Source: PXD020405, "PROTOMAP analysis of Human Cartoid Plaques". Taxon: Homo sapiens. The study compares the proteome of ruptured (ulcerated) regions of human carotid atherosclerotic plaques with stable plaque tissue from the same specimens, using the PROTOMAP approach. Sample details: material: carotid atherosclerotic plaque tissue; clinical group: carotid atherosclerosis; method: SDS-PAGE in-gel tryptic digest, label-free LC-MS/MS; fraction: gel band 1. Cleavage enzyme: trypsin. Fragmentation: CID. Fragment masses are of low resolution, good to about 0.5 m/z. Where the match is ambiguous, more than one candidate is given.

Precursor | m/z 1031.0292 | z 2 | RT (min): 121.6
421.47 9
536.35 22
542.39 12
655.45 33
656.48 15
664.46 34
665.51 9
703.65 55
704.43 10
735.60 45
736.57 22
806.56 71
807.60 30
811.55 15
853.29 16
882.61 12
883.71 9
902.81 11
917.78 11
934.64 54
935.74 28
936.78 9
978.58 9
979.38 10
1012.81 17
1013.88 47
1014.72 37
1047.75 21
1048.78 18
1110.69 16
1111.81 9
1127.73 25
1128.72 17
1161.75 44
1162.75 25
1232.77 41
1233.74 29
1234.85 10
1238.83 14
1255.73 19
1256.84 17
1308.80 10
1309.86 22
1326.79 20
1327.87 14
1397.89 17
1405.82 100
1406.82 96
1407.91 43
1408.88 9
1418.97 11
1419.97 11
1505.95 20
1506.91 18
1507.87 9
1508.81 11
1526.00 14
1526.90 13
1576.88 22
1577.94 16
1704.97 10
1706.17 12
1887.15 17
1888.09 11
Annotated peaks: y3 at 421.47 | y4 at 536.35 | y5 at 664.46 | y6 at 735.60 | y7 at 806.56 | y8 at 934.64 | y9 at 1047.75 | y10 at 1161.75 | y11 at 1232.77 | y12 at 1418.97 | y13 at 1505.95 | y14 at 1576.88 | y15 at 1704.97 | y15 2+ at 853.29 | y16 2+ at 902.81 | b11 at 1127.73 | b12 at 1255.73 | b13 at 1326.79 | b14 at 1397.89 | b15 at 1526.00 | b18 at 1887.15 | b8-H2O at 811.55 | b9-H2O at 882.61 | b11-NH3 at 1110.69 | b12-NH3 at 1238.83 | b13-H2O at 1308.80 | b13-NH3 at 1309.86 | b15-NH3 at 1508.81 | y5 iso1 at 665.51 | y6 iso1 at 736.57 | y7 iso1 at 807.60 | y8 iso1 at 935.74 | b11-NH3 iso1 at 1111.81 | b11 iso1 at 1128.72 | y10 iso1 at 1162.75 | y11 iso1 at 1233.74 | b12 iso1 at 1256.84 | b13 iso1 at 1327.87 | y12 iso1 at 1419.97 | y13 iso1 at 1506.91 | b15 iso1 at 1526.90 | y14 iso1 at 1577.94 | y15 iso1 at 1706.17 | b18 iso1 at 1888.09
Top hit: GSLVQASE[+57.0215]ANLQAAQDFVR (confidence 90%)
Modifications: carbamidomethylation on E8
Chemical formula: C87H141N27O31
Calculated mass: 2060.0287 Da
Error: +7.4 ppm
Backbone bonds with an ion: 15 of 18
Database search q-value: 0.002
Protein: Inter-alpha-trypsin inhibitor heavy chain H1 (ITIH1, P19827)
Residues: 342-360